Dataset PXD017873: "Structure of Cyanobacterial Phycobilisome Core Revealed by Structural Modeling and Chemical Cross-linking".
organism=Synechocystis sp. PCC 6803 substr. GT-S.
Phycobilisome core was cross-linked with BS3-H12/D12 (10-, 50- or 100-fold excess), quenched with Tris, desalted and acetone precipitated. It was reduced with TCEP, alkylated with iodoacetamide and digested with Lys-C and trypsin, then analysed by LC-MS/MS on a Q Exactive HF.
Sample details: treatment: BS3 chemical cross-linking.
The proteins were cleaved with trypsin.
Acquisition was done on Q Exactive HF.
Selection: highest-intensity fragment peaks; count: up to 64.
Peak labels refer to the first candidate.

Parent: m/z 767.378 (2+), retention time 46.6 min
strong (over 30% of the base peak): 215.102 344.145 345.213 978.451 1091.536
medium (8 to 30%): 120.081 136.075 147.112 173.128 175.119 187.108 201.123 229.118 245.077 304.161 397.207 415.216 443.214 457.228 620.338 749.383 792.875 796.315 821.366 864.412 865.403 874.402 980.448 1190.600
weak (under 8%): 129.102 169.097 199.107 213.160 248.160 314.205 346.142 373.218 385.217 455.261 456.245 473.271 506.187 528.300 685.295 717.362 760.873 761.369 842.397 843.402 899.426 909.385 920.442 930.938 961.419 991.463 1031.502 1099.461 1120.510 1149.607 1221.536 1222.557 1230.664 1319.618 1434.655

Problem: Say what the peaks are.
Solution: 344.145 [b3], 345.213 [y3], 1091.536 [y9], 978.451 [y8], 215.102 [b2], 443.214 [b4], 201.123 [int(EV-CO)], 1190.600 [y10], 864.412 [y7], 415.216 [a4], 245.077 [int(DE)], 749.383 [y6], 457.228 [int(DEVL)], 187.108 [a2], 620.338 [y5], 147.112 [y1], 229.118 [int(EV)], 120.081 [immonium F], 129.102 [y1-H2O], 473.271 [y4], 248.160 [y2], 456.245 [y4-NH3], 961.419 [y8-NH3], 199.107 [int(PT)], 455.261 [y4-H2O], 506.187 [int(NDEF)], 213.160 [int(VL)]

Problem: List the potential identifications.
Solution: VDEVLNDEFQPTK
Match confidence: high

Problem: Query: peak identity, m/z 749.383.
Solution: m/z 749.383 = y6; the last 6 residues (EFQPTK), charge 1+.